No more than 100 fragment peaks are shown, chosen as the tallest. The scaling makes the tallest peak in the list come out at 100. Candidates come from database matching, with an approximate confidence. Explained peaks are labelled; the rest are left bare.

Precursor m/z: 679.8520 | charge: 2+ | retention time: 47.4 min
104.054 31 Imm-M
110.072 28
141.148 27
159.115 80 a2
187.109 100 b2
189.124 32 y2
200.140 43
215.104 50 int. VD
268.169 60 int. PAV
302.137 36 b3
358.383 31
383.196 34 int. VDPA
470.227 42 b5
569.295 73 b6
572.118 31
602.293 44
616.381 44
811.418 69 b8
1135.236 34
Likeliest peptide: SVDPAVLEMIDVA
Confidence in the match: 95%
Other candidates: SVDPAVLEMLDVA (5%)
Leucine and isoleucine cannot be told apart here.
Molecular formula: C59H99N13O21S
Monoisotopic mass: 1357.6799 Da
Share of listed intensity explained: 68%

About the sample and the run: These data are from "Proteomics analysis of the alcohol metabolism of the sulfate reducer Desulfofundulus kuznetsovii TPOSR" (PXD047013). Organism: Desulfofundulus sp. TPOSR. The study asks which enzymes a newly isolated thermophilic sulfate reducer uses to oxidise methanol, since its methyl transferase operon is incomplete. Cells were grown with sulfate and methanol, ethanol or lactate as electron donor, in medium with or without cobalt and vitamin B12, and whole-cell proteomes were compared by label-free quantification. The sample: strain: TPOSR (DSM 110707); genome: GCF_011393055.1; material: cells; treatment: methanol (20 mM) as electron donor; time: mid-exponential phase. Protein cleavage by trypsin. Acquisition details: instrument Orbitrap Exploris 480, fragmentation HCD.